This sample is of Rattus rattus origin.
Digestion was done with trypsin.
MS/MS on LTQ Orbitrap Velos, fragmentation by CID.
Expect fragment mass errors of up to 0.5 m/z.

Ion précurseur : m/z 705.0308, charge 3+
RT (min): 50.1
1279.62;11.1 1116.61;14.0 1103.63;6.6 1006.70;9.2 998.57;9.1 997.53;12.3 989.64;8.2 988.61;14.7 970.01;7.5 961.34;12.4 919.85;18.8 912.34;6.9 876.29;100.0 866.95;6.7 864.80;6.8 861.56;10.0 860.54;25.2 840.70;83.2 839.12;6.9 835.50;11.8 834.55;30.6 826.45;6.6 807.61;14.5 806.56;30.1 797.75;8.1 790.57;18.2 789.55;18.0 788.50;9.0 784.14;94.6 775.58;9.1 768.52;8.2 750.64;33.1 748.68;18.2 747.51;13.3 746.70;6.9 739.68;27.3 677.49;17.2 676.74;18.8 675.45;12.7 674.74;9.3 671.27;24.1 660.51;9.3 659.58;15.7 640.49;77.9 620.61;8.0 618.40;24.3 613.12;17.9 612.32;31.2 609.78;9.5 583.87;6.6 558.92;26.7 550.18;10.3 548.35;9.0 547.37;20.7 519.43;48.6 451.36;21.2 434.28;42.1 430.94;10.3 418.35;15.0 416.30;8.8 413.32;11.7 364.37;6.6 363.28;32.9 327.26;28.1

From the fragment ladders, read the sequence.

At charge 3+, a precursor m/z of 705.0308 gives a neutral mass of 2112.071 Da.

We read the y series from the C-terminus, starting from water plus a proton (19.018):
y? 363.28: +344.26 = an unassigned stretch
y? 434.28: +71.00 = A
y? 547.37: +113.09 = L/I
y? 618.40: +71.03 = A
y? 747.51: +129.11 = E
y? 834.55: +87.04 = S
y? 997.53: +162.98 = Y
Final y -> MH+: 1115.55 = an unassigned stretch

b series, N-terminal residue first, counted from a proton (1.007):
b1 418.35: +417.34 = L/I with the terminal +304.21
b? 789.55: +371.20 = an unassigned stretch
b? 860.54: +70.99 = A
b? 988.61: +128.07 = Q
b? 1116.61: +128.00 = Q
b? 1279.62: +163.01 = Y

Sequence with mass gaps: (+304.21)-L[371.20]AQQYSEALA[344.26]. Mass does not tell L from I, so L stands for either.

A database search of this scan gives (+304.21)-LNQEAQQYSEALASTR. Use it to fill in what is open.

NQE weighs 371.144, for the gap of 371.20.
STR weighs 344.181, for the gap of 344.26.
Peptide mass: 2112.075 Da (calculated).

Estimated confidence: 0.99
Fragment assignments: 363.28 y3 | 364.37 y3 M+1 | 416.30 y4-H2O | 418.35 b1 | 434.28 y4 | 547.37 y5 | 548.35 y5 M+1 | 618.40 y6 | 640.49 b8++ | 747.51 y7 | 748.68 b10++ | 784.14 b11++ | 789.55 b4 | 834.55 y8 | 835.50 y8 M+1 | 840.70 b12++ | 860.54 b5 | 861.56 b5 M+1 | 866.95 b13-H2O++ | 876.29 b13++ | 919.85 b14++ | 970.01 b15++ | 988.61 b6 | 989.64 b6 M+1 | 997.53 y9 | 998.57 y9 M+1 | 1116.61 b7 | 1279.62 b8